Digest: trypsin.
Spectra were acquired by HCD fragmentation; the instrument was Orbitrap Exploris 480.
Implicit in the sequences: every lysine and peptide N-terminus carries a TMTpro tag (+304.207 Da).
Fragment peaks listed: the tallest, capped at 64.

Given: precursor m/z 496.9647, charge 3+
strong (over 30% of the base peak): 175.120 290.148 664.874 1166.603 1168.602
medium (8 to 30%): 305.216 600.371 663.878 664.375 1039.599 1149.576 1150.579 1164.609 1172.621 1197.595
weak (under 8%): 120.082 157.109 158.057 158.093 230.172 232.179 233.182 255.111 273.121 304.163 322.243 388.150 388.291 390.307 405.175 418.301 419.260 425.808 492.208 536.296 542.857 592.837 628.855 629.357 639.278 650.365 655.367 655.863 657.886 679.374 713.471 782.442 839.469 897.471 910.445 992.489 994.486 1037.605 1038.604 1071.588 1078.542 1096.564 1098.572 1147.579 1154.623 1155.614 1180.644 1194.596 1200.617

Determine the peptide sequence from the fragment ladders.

The 3+ precursor at m/z 496.9647 corresponds to a neutral mass of 1487.872 Da.

The y ions, taken from the C-terminus, build up from water plus a proton (19.018):
y1 175.120: +156.102 = R
y2 290.148: +115.028 = D
y3 405.175: +115.027 = D
y4 492.208: +87.033 = S
y5 639.278: +147.070 = F
y6 1071.588: +432.310 = K(+304.21)
Remaining mass between the last y ion and MH+: 417.29 = L/I with the terminal +304.21

Peptide matched to the spectrum: IKFSDDR, computed mass 1487.859 Da. The ladders do not distinguish L from I.

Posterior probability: 0.99
Ion assignments: 120.082 = Imm-F, 157.109 = y1-H2O, 158.093 = y1-NH3, 175.120 = y1, 273.121 = y2-NH3, 290.148 = y2, 305.216 = intact tag, 388.150 = y3-NH3, 390.307 = a1, 405.175 = y3, 418.301 = b1, 425.808 = b2++, 492.208 = y4, 536.296 = y6++, 542.857 = b4++, 600.371 = b5++, 639.278 = y5, 657.886 = b6++, 782.442 = int(KFSD), 1071.588 = y6